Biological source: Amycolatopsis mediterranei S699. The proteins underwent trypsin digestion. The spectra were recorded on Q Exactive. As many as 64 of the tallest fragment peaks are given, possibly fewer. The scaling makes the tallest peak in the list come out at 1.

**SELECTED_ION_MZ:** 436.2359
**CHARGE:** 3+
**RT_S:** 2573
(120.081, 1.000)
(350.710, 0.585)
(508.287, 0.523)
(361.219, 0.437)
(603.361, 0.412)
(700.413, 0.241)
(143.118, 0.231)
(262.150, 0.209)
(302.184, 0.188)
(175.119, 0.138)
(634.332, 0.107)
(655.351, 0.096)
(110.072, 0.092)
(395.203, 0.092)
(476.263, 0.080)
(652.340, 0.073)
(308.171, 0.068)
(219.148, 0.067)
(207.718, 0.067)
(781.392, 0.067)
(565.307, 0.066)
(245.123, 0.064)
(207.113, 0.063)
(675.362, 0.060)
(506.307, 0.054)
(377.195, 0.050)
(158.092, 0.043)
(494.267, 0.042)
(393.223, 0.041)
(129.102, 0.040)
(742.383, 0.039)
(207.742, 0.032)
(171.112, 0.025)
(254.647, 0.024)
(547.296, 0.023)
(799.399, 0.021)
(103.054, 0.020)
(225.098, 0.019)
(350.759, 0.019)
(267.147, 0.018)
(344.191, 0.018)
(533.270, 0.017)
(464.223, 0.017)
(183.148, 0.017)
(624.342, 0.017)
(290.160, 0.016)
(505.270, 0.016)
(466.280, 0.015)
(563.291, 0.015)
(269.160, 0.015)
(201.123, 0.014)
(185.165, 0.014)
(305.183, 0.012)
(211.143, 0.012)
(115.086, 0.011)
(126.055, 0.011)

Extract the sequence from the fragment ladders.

For precursor m/z 436.2359 and charge 3+: neutral mass 1305.686 Da.

y series from the C-terminal end, starting value H2O + H+ (19.018):
y1 175.119: +156.101 = R
y2 262.150: +87.031 = S
y3 361.219: +99.069 = V
y4 508.287: +147.068 = F
y5 655.351: +147.064 = F
y6 742.383: +87.032 = S
From the last y ion to the intact peptide (MH+): 564.31 = a gap, not read here

b-ion series, N-terminus onward, starting at 1.007 (a proton):
b2 171.112: +170.105 = possibly A + V, or G + L/I
b3 308.171: +137.059 = H
b4 395.203: +87.032 = S
b5 494.267: +99.064 = V
b6 565.307: +71.040 = A
b7 652.340: +87.033 = S

Partial sequence: [gap 170.105]HSVASFFVSR.

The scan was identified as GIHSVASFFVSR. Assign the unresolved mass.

170.105 Da is GI, whose residues add up to 170.106.
Its calculated mass is 1305.683 Da, and the precursor gives 1305.686.

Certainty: 99%
Ions assigned: imm(H) 110.07, imm(F) 120.08, a_2 143.12, y_1-NH3 158.09, b_2 171.11, y_1 175.12, HS internal 225.10, y_2-NH3 245.12, y_4(2+) 254.65, y_2 262.15, b_3-H2O 290.16, b_3 308.17, y_3-NH3 344.19, y_3 361.22, b_4-H2O 377.20, b_4 395.20, a_5 466.28, b_5-H2O 476.26, b_5 494.27, y_4 508.29, b_6-H2O 547.30, b_6 565.31, a_7 624.34, b_7-H2O 634.33, b_7 652.34, y_5 655.35, y_6 742.38, b_8-H2O 781.39